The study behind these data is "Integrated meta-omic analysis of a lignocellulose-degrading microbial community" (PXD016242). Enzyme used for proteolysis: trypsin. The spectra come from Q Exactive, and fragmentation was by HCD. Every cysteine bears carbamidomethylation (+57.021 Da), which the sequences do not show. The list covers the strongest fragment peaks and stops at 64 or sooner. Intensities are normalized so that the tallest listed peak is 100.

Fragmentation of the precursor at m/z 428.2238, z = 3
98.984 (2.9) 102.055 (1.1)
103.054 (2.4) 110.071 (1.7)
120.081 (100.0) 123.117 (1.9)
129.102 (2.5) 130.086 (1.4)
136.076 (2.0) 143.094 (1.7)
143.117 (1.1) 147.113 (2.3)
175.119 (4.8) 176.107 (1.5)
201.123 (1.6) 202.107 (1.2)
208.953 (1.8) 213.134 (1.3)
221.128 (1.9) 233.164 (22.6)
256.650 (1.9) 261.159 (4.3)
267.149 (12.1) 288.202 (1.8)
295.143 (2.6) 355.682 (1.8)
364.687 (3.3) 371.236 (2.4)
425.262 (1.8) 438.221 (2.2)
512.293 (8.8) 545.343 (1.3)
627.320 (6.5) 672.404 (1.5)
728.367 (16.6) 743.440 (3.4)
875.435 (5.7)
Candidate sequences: {"FLFFTDSHIR": "almost certain, 99%"}
Chemical formula: C62H87N15O15; Backbone bonds with an ion: 8 of 9; Source protein: Metallophosphoesterase (Cthe_0945, A3DE00); Organism: Acetivibrio thermocellus
Ions assigned: 110.071 is immonium H, 120.081 is immonium F, 175.119 is y1+, 213.134 is y3++, 233.164 is a2+, 256.650 is y4++, 261.159 is b2+, 267.149 is internal FF-CO, 288.202 is y2+, 295.143 is internal FF, 355.682 is y6-H2O++, 364.687 is y6++, 425.262 is y3+, 438.221 is y7++, 512.293 is y4+, 627.320 is y5+, 728.367 is y6+, 875.435 is y7+